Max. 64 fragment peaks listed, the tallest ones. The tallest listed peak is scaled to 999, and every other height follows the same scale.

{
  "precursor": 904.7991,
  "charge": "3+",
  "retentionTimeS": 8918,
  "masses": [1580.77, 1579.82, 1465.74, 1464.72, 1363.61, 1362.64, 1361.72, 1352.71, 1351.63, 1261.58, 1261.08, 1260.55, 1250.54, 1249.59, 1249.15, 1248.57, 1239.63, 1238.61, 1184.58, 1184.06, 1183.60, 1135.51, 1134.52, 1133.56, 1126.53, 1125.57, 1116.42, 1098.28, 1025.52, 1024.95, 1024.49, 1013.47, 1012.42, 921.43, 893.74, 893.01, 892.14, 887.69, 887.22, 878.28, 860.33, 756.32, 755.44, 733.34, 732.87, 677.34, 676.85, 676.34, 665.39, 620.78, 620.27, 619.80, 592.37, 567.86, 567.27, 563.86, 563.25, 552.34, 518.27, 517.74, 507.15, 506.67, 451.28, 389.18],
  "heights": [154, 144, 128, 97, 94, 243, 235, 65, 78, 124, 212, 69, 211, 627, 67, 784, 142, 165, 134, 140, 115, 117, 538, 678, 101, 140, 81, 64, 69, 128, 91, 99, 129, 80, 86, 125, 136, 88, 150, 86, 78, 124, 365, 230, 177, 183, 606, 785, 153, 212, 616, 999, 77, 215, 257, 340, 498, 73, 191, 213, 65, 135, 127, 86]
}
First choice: (tmtpro)-ATDYPC(cam)LLILDPQNEFETLR (confidence 99%)
Modifications: a TMTpro tag on the N-terminus and carbamidomethylation on C6
Matched intensity: 57%
Bonds covered: 11 of 19
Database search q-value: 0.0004
Source protein: TBC1 domain family member 13 (TBC1D13, Q9NVG8)
Protein positions: 140-159
Species: Homo sapiens
Residues the ladder does not order: A1-D3, P5-C6, P12-E15, T18-R20
Matched peaks:
mz,ion
389.18,y3
518.27,y4
665.39,y5
1133.56,y9
567.27,y9 2+
1248.57,y10
1361.72,y11
592.37,b3
755.44,b4
1012.42,b6
1125.57,b7
563.25,b7 2+
1238.61,b8
619.80,b8 2+
1351.63,b9
676.34,b9 2+
1464.72,b10
733.34,b10 2+
1579.82,b11
1024.95,b15 2+
1098.28,b16 2+
1260.55,b19-H2O 2+
756.32,b4 isotope
1013.47,b6 isotope
1126.53,b7 isotope
1134.52,y9 isotope
1239.63,b8 isotope
1352.71,b9 isotope
1362.64,y11 isotope
1580.77,b11 isotope

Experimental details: Biological source: Homo sapiens. Ramos cells treated with competitors (50 µM, 3 h) then alkyne probes (10 µM, 1 h); lysate click-conjugated to biotin-azide, streptavidin-enriched, on-bead trypsin digest, TMT labelled, fractionated; C18 nanoLC, Orbitrap MS3-based TMT quantification. Sample conditions: strain: Ramos; material: cells; extract: streptavidin enrichment of probe-labelled proteins (protein-directed ABPP); method: TMT multiplex, MS3, Orbitrap; multiplexed conditions: DMSO or competitors FWG-1A, FWG-1B, FWG-2A, FWG-2B (50 µM, 3 h) followed by alkyne probes FWG-3A, FWG-3B, FWG-4A, FWG-4B (10 µM, 1 h); fraction: 07. The proteins had been digested by trypsin. MS2 fragmentation method: CID. MS2 resolution: low (0.5 m/z tolerance).